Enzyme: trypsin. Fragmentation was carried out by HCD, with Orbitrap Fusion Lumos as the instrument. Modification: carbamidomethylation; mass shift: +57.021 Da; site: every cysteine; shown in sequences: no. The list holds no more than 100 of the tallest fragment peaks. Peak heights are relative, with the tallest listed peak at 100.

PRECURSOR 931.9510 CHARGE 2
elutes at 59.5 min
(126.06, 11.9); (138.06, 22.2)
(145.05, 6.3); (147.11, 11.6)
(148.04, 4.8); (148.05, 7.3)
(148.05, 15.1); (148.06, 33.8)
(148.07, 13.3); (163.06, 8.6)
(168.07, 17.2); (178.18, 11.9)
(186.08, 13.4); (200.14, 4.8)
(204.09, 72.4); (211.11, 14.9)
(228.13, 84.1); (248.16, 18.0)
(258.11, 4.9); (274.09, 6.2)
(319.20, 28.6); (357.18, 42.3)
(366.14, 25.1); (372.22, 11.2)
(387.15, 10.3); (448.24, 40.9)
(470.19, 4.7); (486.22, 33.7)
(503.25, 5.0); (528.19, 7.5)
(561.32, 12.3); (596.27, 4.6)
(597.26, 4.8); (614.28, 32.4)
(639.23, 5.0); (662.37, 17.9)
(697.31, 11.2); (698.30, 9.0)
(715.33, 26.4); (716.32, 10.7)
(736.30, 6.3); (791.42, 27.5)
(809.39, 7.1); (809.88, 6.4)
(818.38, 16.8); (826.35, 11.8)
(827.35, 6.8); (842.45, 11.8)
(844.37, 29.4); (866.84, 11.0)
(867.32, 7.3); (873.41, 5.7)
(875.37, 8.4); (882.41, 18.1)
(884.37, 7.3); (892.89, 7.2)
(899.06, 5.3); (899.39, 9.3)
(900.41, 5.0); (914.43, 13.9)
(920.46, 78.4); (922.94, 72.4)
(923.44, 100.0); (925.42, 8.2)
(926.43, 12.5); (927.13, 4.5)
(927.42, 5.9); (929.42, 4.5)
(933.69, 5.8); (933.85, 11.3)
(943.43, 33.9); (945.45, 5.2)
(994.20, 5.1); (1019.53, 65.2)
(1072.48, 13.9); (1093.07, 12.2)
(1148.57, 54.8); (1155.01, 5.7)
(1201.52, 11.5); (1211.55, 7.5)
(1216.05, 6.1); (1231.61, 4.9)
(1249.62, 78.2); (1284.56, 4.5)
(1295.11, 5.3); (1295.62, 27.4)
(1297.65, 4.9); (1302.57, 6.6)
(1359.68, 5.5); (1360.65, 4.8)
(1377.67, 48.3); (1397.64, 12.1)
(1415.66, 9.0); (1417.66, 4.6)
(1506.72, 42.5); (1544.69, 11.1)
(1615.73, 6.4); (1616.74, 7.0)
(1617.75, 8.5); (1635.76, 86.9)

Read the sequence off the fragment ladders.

The neutral mass is 1861.887 Da for the 2+ precursor at m/z 931.9510.

y series (read from the C-terminus; start 19.018, water plus a proton):
y1 147.11: +128.09 = K
y2 248.16: +101.05 = T
y3 319.20: +71.04 = A
y4 448.24: +129.04 = E
y5 561.32: +113.08 = L/I
y6 662.37: +101.05 = T
y7 791.42: +129.05 = E
y8 920.46: +129.04 = E
y9 1019.53: +99.07 = V
y10 1148.57: +129.04 = E
y11 1249.62: +101.05 = T
y12 1377.67: +128.05 = Q
y13 1506.72: +129.05 = E
y14 1635.76: +129.04 = E
The whole peptide (MH+) lies 227.13 above the last y ion, matching possibly A + R, or L/I + N, or Q + V (order not shown)

Here is the b series, read from the N-terminus and starting from a proton (1.007):
b2 228.13: +227.12 = possibly A + R, or L/I + N, or Q + V (order not shown)
b3 357.18: +129.05 = E
b4 486.22: +129.04 = E
b5 614.28: +128.06 = Q
b6 715.33: +101.05 = T
b7 844.37: +129.04 = E
b8 943.43: +99.06 = V
b9 1072.48: +129.05 = E
b10 1201.52: +129.04 = E
b11 1302.57: +101.05 = T
b12 1415.66: +113.09 = L/I
b13 1544.69: +129.03 = E
b14 1615.73: +71.04 = A
The gap from the last b ion to the whole peptide (MH+, less water) is 229.15, which corresponds to possibly K + T (order not shown)

These singly charged ions give only part of the sequence: [227.12]EEQTEVEETLEATK. Any L could be I.

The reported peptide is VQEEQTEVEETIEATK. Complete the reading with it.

VQ weighs 227.127, for the gap of 227.12.
Calculated mass 1861.879 Da; observed 1861.887 Da.

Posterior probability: 0.99
Explained peaks:
147.11,y1
248.16,y2
319.20,y3
448.24,y4
561.32,y5
662.37,y6
791.42,y7
920.46,y8
1019.53,y9
1148.57,y10
1249.62,y11
1377.67,y12
1506.72,y13
1635.76,y14
818.38,y14^2
882.41,y15^2
228.13,b2
357.18,b3
486.22,b4
614.28,b5
715.33,b6
844.37,b7
943.43,b8
1072.48,b9
1201.52,b10
1302.57,b11
1415.66,b12
1544.69,b13
1615.73,b14
1231.61,y11-18
1359.68,y12-18
1360.65,y12-17
1617.75,y14-18
809.39,y14-18^2
809.88,y14-17^2
873.41,y15-18^2
211.11,b2-17
596.27,b5-18
597.26,b5-17
697.31,b6-18
698.30,b6-17
826.35,b7-18
827.35,b7-17
925.42,b8-18
1284.56,b11-18
1397.64,b12-18
200.14,a2
922.94,precursor-18^2
923.44,precursor-17^2
258.11,internal-QE
387.15,internal-QEE
1616.74,b14 isotope